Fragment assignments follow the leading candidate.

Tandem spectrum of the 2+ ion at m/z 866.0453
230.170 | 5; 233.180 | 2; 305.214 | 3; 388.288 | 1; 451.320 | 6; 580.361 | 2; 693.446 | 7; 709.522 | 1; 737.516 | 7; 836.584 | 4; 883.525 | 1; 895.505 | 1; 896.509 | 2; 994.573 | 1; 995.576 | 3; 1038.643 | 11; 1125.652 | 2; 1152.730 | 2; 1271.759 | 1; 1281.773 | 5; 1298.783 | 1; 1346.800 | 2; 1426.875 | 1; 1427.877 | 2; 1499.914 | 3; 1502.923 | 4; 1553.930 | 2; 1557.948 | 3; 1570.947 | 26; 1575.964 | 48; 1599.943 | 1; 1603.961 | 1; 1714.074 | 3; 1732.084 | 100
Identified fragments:
451.320: y1
580.361: y2
693.446: y3
895.505: y5
994.573: y6
737.516: b1
836.584: b2
1038.643: b4
709.522: a1
305.214: cleaved tag
Peptide: (+304.21)-K(+304.21)VSDLEK(+304.21)
How sure: high
Other contenders: (+304.21)-K(+304.21)VSDIEK(+304.21) [very low]
The sequence fits with Ile and with Leu.
Modified residues: a TMTpro tag on the N-terminus, a TMTpro tag on K1 and a TMTpro tag on K7; Chemical formula: C59[13C]21H138N12[15N]6O22; Error: +0.0 ppm; Backbone bonds with an ion: 5 of 6; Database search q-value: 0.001; Neutral mass: 1730.076 Da; Stretches of unproven order: S3-D4

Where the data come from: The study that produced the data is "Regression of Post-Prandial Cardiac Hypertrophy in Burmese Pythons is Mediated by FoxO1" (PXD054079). The sample derives from Python bivittatus. Recorded for this sample: material: heart ventricle tissue; mixed: pooled feeding timepoints (TMT multiplex). Proteolysis: trypsin. Acquisition was done on Q Exactive HF-X. The software merged each recognised isotope cluster into one peak at charge 1.